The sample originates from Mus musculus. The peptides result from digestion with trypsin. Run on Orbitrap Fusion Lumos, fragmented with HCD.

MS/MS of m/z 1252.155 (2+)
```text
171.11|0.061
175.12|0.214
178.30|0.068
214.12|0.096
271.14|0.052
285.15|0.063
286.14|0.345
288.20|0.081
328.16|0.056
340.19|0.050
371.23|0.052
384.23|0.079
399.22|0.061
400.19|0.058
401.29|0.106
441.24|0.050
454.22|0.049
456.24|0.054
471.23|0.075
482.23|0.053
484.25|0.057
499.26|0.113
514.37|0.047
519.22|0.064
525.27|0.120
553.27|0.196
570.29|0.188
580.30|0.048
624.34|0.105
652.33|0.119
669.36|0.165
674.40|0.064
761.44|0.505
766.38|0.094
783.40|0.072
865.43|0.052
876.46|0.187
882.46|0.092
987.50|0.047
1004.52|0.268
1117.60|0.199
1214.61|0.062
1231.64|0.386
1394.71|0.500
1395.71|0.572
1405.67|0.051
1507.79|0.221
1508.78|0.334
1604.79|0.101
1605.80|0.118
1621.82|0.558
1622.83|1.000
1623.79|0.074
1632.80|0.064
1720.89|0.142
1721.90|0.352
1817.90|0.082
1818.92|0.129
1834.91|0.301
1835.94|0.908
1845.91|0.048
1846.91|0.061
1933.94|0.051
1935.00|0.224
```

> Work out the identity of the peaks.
{"y1": 175.12, "y2": 288.20, "y3": 401.29, "y4": 514.37, "y5": 674.40, "y6": 761.44, "y7": 876.46, "y8": 1004.52, "y9": 1117.60, "y10": 1231.64, "y11": 1394.71, "y12": 1507.79, "y13": 1621.82, "y14": 1720.89, "y15": 1834.91, "b2": 171.11, "b3": 286.14, "b4": 399.22, "b5": 456.24, "b6": 570.29, "b7": 669.36, "b8": 783.40, "b9": 882.46, "y8-NH3": 987.50, "y10-NH3": 1214.61, "y13-NH3": 1604.79, "y15-NH3": 1817.90, "b6-NH3": 553.27, "b7-NH3": 652.33, "b8-NH3": 766.38, "b9-NH3": 865.43, "a4": 371.23, "internal NV": 214.12, "internal GNV": 271.14, "internal LGN": 285.15, "internal NVN": 328.16, "y11 isotope": 1395.71, "y12 isotope": 1508.78, "y13-NH3 isotope": 1605.80, "y13 isotope": 1622.83}

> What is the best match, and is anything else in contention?
VADLGNVNVNLYNLQDSC[Carbamidomethyl]LLIR
Confidence: very strong
Lower-ranked matches: none

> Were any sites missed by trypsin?
No site was missed.

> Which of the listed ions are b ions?
b2, b3, b4, b5, b6, b7, b8 and b9.

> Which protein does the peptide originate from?
Guanidino acid hydrolase, mitochondrial (Agmat, A2AS89), residues 127 to 148.